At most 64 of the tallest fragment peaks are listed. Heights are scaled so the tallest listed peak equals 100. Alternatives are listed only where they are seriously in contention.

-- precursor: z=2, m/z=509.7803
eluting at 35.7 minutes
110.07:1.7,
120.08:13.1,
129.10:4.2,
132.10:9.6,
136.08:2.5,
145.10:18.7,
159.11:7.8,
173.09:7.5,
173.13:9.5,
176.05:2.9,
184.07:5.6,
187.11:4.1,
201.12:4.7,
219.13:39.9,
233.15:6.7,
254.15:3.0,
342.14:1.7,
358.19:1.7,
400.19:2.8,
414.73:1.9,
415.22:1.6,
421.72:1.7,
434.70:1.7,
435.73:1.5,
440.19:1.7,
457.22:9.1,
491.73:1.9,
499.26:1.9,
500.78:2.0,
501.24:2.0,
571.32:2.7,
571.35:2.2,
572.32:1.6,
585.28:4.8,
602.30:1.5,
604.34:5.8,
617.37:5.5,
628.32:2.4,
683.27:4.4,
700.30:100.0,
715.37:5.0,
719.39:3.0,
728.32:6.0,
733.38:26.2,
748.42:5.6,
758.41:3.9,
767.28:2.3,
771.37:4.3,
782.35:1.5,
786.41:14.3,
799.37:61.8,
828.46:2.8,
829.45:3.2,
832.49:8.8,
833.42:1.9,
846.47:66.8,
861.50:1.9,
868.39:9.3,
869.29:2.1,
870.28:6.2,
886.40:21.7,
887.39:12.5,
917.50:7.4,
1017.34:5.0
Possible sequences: {"TAIERSQTL": "99%"}
Modifications: none
Formula: C42H75N13O16
Share of listed intensity explained: 32%
Bonds covered: 7 of 8
From protein: Protein FAM114A2 (FAM114A2, Q9NRY5)
Residues: 409-417
Order not shown by the fragments: S6-Q7
Marked peaks: 132.10 y1, 145.10 a2, 173.09 b2, 233.15 y2, 358.19 y6-H2O^2+, 414.73 y7-H2O^2+, 415.22 b4, 500.78 precursor-H2O^2+, 501.24 int. ERSQ, 571.32 b5, 604.34 y5, 715.37 y6-H2O, 733.38 y6, 758.41 a7, 786.41 b7, 828.46 y7-H2O, 829.45 y7-NH3, 846.47 y7, 917.50 y8

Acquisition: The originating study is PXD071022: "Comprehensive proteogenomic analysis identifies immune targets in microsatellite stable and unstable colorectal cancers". The sample derives from Homo sapiens. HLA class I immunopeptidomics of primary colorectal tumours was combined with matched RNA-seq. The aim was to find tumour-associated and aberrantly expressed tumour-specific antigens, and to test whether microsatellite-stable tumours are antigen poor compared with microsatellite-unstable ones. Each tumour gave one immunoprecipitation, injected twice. Sample details: material: primary tumor tissue (colon); clinical group: gastrointestinal stromal tumor; extract: HLA class I peptides (W6/32 immunoprecipitation). Note that the peptides were measured with no protease digestion. Spectra were acquired on Orbitrap Ascend.